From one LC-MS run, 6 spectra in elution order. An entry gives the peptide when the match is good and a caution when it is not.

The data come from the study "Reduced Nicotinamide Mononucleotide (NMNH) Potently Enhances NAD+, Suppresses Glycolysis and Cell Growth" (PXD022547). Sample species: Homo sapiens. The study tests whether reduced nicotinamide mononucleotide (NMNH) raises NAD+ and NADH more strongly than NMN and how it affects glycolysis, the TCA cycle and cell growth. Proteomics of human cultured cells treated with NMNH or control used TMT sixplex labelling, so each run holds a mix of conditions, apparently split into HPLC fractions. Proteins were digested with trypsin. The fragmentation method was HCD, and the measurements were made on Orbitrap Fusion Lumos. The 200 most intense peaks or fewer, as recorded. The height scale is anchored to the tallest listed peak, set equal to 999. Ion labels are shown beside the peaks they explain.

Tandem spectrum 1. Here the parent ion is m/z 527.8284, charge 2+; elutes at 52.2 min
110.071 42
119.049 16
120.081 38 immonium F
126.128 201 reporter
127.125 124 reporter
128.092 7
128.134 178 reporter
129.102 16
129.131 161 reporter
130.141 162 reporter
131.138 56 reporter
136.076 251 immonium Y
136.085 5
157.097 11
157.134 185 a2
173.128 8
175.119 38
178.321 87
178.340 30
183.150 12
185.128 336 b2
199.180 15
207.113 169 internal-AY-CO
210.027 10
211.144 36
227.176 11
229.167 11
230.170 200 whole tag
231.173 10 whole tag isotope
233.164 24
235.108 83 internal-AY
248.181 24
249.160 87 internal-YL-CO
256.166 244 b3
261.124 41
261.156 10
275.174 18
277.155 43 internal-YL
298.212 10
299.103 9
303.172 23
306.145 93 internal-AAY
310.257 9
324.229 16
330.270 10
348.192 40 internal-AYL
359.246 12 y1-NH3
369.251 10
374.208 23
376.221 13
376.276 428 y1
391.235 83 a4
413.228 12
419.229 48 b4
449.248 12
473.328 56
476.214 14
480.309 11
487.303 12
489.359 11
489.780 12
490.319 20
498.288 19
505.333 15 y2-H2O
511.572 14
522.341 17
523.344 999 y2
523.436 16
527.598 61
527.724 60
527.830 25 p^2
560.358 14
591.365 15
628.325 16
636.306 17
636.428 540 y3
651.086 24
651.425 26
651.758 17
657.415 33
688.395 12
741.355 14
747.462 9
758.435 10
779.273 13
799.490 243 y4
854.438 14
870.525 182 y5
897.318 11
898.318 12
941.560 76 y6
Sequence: IAAYLFK[TMT6plex] (prob. 0.99)
Modifications: a TMT 6/10/11-plex tag on K7; Monoisotopic mass: 1053.6426 Da; Bonds covered: 6 of 6; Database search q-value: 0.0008

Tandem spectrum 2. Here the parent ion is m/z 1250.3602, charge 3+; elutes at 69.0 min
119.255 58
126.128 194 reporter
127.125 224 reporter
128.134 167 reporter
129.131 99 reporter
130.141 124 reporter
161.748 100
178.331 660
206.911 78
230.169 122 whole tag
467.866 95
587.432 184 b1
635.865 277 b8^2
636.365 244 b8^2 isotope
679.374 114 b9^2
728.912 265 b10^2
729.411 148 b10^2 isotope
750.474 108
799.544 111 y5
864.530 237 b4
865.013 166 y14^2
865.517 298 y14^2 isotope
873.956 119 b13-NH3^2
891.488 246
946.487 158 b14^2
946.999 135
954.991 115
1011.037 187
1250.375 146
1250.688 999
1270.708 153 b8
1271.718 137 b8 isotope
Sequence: [TMT6plex]-K[TMT6plex]YGGPPPDSVYSGQQPSVGTEIFVGK[TMT6plex]IPR at M+1 (prob. 0.90)
Modifications: a TMT 6/10/11-plex tag on the N-terminus, a TMT 6/10/11-plex tag on K1 and a TMT 6/10/11-plex tag on K26; Monoisotopic mass: 3747.0604 Da; Bonds covered: 8 of 28; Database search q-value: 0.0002

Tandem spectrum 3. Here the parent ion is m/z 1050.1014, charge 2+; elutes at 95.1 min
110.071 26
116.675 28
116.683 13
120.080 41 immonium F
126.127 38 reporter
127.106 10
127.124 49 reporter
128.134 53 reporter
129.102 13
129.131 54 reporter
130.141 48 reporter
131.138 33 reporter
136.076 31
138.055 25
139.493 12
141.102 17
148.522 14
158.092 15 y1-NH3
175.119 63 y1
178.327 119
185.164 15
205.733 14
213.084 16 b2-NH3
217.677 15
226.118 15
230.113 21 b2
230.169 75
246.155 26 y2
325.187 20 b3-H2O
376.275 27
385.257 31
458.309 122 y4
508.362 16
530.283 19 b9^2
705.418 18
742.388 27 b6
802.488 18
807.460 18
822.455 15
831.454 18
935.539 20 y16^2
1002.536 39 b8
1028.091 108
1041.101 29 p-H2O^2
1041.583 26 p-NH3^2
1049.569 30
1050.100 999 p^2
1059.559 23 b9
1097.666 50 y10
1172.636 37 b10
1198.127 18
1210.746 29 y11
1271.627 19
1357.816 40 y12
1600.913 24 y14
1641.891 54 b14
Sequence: TQLRNEFIGLQLLDVLAR (prob. 0.99)
Modifications: none; Monoisotopic mass: 2098.1899 Da; Bonds covered: 10 of 17; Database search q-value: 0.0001

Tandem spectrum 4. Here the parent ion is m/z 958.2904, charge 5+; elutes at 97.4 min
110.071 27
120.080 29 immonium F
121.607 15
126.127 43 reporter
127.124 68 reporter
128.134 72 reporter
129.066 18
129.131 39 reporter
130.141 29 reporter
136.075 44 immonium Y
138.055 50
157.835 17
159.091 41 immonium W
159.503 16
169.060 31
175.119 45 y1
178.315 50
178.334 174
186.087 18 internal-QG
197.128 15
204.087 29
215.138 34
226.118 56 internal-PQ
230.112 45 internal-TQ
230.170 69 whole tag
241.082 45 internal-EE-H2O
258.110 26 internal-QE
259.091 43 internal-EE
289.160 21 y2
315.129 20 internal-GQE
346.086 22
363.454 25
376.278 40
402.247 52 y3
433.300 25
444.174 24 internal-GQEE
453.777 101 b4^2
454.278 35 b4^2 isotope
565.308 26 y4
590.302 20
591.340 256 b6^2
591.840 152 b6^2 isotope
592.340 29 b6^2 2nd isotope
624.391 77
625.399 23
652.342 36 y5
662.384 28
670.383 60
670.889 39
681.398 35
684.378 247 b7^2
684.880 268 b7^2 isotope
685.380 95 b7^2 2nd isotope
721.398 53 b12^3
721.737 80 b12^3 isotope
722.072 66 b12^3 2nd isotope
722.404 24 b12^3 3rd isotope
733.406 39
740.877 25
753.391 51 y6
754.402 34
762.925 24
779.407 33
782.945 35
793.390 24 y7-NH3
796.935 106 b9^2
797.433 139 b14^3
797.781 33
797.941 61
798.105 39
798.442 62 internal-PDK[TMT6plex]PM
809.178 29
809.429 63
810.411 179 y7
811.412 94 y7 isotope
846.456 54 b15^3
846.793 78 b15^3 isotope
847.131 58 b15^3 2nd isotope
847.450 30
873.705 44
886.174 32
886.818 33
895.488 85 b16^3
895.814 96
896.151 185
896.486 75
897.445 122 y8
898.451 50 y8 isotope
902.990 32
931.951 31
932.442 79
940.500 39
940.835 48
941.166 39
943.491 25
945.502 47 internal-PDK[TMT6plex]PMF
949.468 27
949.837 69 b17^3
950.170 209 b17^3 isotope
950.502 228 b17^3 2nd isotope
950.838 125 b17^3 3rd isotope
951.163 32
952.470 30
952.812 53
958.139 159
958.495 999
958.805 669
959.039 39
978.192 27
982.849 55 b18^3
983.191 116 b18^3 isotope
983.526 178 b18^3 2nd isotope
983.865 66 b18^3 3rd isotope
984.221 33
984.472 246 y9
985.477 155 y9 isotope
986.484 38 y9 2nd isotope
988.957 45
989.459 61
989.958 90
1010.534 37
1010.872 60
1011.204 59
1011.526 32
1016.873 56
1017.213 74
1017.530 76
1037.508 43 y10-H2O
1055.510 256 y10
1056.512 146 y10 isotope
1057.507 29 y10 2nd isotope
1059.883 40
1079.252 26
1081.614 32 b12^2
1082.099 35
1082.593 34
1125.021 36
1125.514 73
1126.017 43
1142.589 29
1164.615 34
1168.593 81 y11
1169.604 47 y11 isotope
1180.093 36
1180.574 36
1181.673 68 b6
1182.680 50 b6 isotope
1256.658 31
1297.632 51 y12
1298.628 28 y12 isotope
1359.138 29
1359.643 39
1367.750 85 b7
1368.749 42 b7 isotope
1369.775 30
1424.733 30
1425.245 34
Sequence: [TMT6plex]-K[TMT6plex]GFDFQWPQPDK[TMT6plex]PMFFYVTQGQEEIASSGTSYLNR at M+1 (prob. 0.98)
Modifications: a TMT 6/10/11-plex tag on the N-terminus, a TMT 6/10/11-plex tag on K1 and a TMT 6/10/11-plex tag on K12; Monoisotopic mass: 4785.4146 Da; Bonds covered: 22 of 34; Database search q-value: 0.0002

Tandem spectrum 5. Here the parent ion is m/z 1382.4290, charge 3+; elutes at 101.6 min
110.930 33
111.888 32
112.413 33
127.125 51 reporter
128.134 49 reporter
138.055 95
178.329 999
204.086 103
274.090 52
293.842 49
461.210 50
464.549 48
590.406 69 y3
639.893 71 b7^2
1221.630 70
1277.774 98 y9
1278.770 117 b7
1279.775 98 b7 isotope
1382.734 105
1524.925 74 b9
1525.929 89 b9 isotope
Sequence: [TMT6plex]-K[TMT6plex]LVQTYSVFPNQDEMSDVVVQPYNSLLTLK[TMT6plex] at M+2 (prob. 0.60)

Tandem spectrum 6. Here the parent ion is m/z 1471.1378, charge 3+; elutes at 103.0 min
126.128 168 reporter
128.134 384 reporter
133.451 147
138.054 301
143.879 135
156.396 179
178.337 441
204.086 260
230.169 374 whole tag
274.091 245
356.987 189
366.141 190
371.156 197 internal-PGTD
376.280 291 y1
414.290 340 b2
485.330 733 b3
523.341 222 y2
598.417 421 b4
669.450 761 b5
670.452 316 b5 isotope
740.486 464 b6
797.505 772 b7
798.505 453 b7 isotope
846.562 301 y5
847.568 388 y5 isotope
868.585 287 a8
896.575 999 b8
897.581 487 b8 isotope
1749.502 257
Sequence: [TMT6plex]-AIAIAAGVPVVPGTDAPITSLHEAHEFSNTYGFPIIFK[TMT6plex] at M+2 (prob. 0.90)
Modifications: a TMT 6/10/11-plex tag on the N-terminus and a TMT 6/10/11-plex tag on K38; Monoisotopic mass: 4408.3877 Da; Bonds covered: 10 of 37; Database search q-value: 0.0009